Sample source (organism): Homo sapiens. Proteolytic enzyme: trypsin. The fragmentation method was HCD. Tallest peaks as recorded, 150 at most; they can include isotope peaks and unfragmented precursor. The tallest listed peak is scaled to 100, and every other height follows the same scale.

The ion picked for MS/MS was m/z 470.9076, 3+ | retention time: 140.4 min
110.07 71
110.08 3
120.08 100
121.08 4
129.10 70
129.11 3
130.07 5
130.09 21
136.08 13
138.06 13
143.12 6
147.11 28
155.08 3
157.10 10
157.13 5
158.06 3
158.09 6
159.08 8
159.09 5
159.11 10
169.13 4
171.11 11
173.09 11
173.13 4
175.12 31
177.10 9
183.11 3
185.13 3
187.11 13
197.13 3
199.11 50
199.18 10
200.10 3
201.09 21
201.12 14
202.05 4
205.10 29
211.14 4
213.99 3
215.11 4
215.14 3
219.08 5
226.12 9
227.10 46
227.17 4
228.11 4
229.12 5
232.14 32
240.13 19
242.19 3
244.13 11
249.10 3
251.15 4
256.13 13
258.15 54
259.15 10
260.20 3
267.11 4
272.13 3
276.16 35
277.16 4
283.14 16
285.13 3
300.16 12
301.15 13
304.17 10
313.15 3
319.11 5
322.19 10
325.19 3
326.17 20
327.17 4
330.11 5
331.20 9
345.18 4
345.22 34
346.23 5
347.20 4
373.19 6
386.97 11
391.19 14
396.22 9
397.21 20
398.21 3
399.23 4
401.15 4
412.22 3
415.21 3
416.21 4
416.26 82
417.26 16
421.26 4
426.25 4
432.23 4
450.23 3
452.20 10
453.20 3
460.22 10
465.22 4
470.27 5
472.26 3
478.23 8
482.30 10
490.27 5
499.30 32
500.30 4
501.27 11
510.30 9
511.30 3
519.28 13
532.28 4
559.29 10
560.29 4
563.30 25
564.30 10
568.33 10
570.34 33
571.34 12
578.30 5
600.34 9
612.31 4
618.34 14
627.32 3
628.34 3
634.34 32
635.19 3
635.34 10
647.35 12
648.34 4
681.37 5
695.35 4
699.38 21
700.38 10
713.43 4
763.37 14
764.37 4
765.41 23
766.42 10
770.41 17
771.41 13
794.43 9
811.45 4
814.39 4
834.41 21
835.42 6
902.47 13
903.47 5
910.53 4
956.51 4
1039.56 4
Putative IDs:
1. FGVSSVAEAM[+15.9949]ALGR (99%)
Calculated mass: 1409.6973 Da; Matched intensity: 44%; Bonds covered: 11 of 13; Observed mass: 1409.701 Da; Order taken from the database: F1-G2
Assigned peaks:
| m/z | ion |
|---|---|
| 120.08 | immonium F |
| 121.08 | immonium F iso1 |
| 129.11 | immonium R |
| 158.09 | y1-17 |
| 175.12 | y1 |
| 177.10 | a2 |
| 205.10 | b2 |
| 215.11 | y2-17 |
| 226.12 | internal GVS-18 |
| 232.14 | y2 |
| 240.13 | internal SVA-18 |
| 244.13 | internal GVS |
| 258.15 | internal SVA |
| 272.13 | internal AEA |
| 300.16 | internal VAE |
| 304.17 | b3 |
| 345.22 | y3 |
| 346.23 | y3 iso1 |
| 373.19 | b4-18 |
| 399.23 | y4-17 |
| 416.26 | y4 |
| 417.26 | y4 iso1 |
| 450.23 | a5 |
| 460.22 | b5-18 |
| 478.23 | b5 |
| 499.30 | y5-64 |
| 500.30 | y5-64 iso1 |
| 559.29 | b6-18 |
| 560.29 | b6-18 iso1 |
| 563.30 | y5 |
| 564.30 | y5 iso1 |
| 570.34 | y6-64 |
| 571.34 | y6-64 iso1 |
| 634.34 | y6 |
| 635.34 | y6 iso1 |
| 648.34 | b7 |
| 699.38 | y7-64 |
| 700.38 | y7-64 iso1 |
| 763.37 | y7 |
| 764.37 | y7 iso1 |
| 770.41 | y8-64 |
| 771.41 | y8-64 iso1 |
| 834.41 | y8 |
| 956.51 | y10-64 |